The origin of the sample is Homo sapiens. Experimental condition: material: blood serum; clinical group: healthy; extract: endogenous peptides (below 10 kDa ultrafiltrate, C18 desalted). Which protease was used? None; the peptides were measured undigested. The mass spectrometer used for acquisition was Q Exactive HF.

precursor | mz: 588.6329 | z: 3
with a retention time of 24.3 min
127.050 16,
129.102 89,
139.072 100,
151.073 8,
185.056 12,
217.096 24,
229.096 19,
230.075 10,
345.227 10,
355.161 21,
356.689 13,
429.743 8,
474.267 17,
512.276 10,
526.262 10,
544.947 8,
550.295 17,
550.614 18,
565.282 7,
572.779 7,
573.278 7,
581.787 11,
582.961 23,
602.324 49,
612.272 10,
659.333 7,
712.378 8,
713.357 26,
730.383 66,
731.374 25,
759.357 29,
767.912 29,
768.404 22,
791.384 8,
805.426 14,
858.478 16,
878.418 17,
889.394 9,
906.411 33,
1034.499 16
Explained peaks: [(345.227, "y3+"), (474.267, "y4+"), (602.324, "y5+"), (730.383, "y6+"), (858.478, "y7+"), (429.743, "y7++"), (767.912, "y12++"), (512.276, "y12+++"), (230.075, "b2+"), (612.272, "b5+"), (906.411, "b7+"), (1034.499, "b8+"), (581.787, "b9++"), (712.378, "y6-H2O+"), (713.357, "y6-NH3+"), (356.689, "y6-H2O++"), (889.394, "b7-NH3+"), (572.779, "b9-H2O++"), (573.278, "b9-NH3++"), (878.418, "a7+"), (582.961, "prec-NH3+++")]
Likeliest peptide: DNPREFFKQQERVA
Confidence: near certain, 99%
Formula: C77H118N24O24 | Monoisotopic mass: 1762.8751 Da | Precursor mass error: +1.0 ppm | Explained intensity: 47% | Bonds covered: 7 of 13 | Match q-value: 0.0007 | Source protein: Drebrin (DBN1, Q16643) | Taxon: Homo sapiens | Observed mass: 1762.877 Da